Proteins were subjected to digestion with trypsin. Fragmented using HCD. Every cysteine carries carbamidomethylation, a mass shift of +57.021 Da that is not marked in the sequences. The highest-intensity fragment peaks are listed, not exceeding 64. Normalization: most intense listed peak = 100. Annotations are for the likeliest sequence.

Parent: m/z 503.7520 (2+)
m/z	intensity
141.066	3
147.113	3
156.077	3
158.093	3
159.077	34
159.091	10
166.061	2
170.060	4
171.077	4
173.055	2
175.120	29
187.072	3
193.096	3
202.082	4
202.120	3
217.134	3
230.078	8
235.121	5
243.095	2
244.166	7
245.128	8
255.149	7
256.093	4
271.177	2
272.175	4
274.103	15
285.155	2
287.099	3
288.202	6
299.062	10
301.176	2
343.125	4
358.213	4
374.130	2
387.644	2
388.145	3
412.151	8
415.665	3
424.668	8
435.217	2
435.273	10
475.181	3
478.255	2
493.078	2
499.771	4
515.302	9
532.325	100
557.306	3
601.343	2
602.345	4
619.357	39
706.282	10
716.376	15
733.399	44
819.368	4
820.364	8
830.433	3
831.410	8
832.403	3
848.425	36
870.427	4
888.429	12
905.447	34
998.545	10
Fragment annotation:
mz,ion
141.07,b2-H2O
158.09,y1-NH3
159.08,b2
173.06,int(GD)
175.12,y1
202.08,int(NS)
217.13,int(PF-CO)
230.08,int(DN)
245.13,int(PF)
256.09,b3-H2O
271.18,y2-NH3
274.10,b3
287.10,int(GDN)
288.20,y2
301.18,y5-H2O++
358.21,int(PFI)
374.13,int(GDNS)
388.15,b4
435.27,y3
475.18,b5
515.30,y4-NH3
532.33,y4
601.34,y5-H2O
619.36,y5
716.38,y6-NH3
733.40,y6
831.41,y7-NH3
848.43,y7
888.43,y8-NH3
905.45,y8
Sequence: TGDNSPFIR (secure, 99%)
Modifications: none | Bond coverage: 8 of 8 | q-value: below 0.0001 | Taxon: Bdellovibrio bacteriovorus